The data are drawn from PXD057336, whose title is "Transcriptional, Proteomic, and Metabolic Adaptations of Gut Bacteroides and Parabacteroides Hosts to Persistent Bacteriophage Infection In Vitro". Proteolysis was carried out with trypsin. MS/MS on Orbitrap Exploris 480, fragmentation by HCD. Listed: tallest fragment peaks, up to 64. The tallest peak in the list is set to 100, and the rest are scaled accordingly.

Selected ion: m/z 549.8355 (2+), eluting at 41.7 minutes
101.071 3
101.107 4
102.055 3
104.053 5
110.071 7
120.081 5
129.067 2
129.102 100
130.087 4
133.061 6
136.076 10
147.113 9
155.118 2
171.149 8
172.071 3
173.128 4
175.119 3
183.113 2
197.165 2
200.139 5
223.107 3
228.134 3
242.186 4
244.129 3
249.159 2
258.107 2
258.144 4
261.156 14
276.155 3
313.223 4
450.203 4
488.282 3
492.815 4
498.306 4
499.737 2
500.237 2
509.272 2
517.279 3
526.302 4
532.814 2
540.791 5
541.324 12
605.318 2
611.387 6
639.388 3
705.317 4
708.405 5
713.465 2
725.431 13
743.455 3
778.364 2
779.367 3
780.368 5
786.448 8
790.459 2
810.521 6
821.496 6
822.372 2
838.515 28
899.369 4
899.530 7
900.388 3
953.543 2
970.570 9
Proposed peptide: KALGQLNIKN 99%
PTMs: none
Formula: C48H87N15O14
Calculated mass: 1097.6557 Da
Explained intensity: 36%
Bonds covered: 8 of 9
Measured neutral mass: 1097.656 Da
Residues whose order the peaks leave open: G4-Q5
Fragment ions:
101.07 Q immonium
101.11 a1+
133.06 y1+
183.11 b2-NH3+
200.14 b2+
244.13 y2-NH3+
261.16 y2+
313.22 b3+
488.28 y4+
498.31 b5+
541.32 precursor-NH3++
611.39 b6+
708.41 b7-NH3+
725.43 b7+
786.45 y7+
810.52 a8+
838.52 b8+
899.53 y8+
953.54 y9-NH3+
970.57 y9+